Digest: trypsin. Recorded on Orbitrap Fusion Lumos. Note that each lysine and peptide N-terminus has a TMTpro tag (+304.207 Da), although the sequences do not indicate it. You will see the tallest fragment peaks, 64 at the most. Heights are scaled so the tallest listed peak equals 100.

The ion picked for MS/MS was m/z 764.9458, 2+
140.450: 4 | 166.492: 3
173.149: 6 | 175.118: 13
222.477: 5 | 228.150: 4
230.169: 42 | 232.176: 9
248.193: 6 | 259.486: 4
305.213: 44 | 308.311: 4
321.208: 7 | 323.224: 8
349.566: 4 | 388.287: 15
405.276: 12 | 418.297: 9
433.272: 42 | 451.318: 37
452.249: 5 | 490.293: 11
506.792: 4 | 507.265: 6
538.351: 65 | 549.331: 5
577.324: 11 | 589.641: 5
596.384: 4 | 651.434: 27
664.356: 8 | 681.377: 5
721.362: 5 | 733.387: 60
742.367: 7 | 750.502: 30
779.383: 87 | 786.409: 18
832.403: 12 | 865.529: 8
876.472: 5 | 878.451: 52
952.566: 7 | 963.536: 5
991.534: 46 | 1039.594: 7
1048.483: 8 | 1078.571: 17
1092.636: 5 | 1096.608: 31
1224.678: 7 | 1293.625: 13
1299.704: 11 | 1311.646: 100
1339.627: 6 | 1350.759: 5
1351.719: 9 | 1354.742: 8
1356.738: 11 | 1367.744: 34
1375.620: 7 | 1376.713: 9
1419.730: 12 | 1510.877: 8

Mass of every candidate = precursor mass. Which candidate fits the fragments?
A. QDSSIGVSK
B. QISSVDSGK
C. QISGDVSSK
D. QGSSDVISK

Choose D, QGSSDVISK. In terms of matched b and y ions, the counts are 6 for A, 4 for B, 6 for C and 16 for D.

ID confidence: 0.99
Annotation: 451.318 y1, 538.351 y2, 651.434 y3, 750.502 y4, 865.529 y5, 952.566 y6, 1039.594 y7, 1096.608 y8, 433.272 b1, 490.293 b2, 577.324 b3, 664.356 b4, 779.383 b5, 878.451 b6, 991.534 b7, 1078.571 b8, 405.276 a1, 549.331 a3, 963.536 a7, 305.213 cleaved tag